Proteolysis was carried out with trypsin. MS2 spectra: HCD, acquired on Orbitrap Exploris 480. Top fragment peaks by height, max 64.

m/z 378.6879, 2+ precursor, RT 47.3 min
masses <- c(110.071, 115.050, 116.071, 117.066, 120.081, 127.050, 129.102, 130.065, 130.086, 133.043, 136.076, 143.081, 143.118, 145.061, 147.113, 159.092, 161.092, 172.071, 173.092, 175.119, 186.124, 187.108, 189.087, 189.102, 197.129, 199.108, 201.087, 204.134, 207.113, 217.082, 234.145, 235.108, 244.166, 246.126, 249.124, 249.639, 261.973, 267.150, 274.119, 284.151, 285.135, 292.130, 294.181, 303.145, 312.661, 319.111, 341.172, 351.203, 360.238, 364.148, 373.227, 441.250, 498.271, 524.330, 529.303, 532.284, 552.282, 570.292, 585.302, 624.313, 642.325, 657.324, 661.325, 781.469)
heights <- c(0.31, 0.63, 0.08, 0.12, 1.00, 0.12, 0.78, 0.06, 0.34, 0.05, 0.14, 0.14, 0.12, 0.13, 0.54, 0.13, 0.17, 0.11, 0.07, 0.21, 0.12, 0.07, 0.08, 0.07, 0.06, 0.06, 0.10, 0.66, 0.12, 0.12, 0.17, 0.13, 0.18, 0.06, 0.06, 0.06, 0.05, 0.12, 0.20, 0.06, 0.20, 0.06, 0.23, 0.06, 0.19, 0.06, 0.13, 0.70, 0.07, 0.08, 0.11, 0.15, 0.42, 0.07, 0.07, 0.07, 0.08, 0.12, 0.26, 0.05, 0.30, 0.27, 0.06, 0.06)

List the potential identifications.
GGGSFFGK (99%)

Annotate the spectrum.
147.113 y1; 204.134 y2; 351.203 y3; 498.271 y4; 249.639 y4++; 585.302 y5; 642.325 y6; 115.050 b2; 172.071 b3; 129.102 y1-H2O; 130.086 y1-NH3; 186.124 y2-H2O; 187.108 y2-NH3; 284.151 y5-H2O++; 624.313 y6-H2O; 312.661 y6-H2O++; 341.172 y7-H2O++; 117.066 internal-GS-CO; 127.050 internal-GS-H2O; 145.061 internal-GS; 207.113 internal-SF-CO; 235.108 internal-SF; 274.119 internal-GSF-H2O; 292.130 internal-GSF; 120.081 imm F

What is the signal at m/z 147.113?
The identity of the m/z 147.113 peak is y1: the last residue (K), charge 1+.

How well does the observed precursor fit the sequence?
Against the calculated m/z of 378.6874, the error is +1.3 ppm.

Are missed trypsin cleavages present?
Missed cleavages: none.